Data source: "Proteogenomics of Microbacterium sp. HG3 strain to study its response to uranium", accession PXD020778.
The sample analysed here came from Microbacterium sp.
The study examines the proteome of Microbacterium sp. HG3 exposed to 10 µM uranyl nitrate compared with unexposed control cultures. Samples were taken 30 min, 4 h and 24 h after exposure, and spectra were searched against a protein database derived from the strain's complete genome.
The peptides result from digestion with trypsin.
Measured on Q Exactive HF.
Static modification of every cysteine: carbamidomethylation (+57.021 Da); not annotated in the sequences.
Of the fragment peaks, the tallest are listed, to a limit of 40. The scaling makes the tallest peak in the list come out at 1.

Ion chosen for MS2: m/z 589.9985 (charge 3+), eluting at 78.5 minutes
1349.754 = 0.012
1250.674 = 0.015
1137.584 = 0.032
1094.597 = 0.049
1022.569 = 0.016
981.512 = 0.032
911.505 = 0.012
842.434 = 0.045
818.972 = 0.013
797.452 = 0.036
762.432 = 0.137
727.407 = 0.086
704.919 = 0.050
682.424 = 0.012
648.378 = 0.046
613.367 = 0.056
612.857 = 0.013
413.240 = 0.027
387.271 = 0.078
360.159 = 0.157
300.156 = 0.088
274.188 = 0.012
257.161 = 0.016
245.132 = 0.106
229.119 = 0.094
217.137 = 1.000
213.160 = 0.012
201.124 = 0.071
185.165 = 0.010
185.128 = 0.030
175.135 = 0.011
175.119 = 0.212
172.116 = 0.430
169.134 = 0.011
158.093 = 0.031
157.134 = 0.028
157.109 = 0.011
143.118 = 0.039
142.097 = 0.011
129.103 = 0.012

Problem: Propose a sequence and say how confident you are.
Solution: MIDLALLRDNPEIVR 99%

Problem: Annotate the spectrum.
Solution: y_1-18 = 157.109, internal LA-28 = 157.134, y_1-17 = 158.093, y_1 = 175.119, internal LA = 185.128, internal IV-28 = 185.165, internal ID-28 = 201.124, internal IV = 213.160, a_2 = 217.137, internal ID = 229.119, b_2 = 245.132, y_2-17 = 257.161, y_2 = 274.188, internal DLA = 300.156, b_3 = 360.159, y_3 = 387.271, internal IDLA = 413.240, y_10(2+) = 612.857, y_5 = 613.367, y_11(2+) = 648.378, y_12(2+) = 704.919, y_6 = 727.407, y_13(2+) = 762.432, y_14(2+) = 818.972, y_7 = 842.434, y_8-17 = 981.512, y_9-17 = 1094.597

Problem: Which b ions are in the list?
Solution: b2 and b3.

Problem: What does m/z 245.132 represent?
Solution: The m/z 245.132 peak is b_2, meaning the first 2 residues (MI), charge 1+.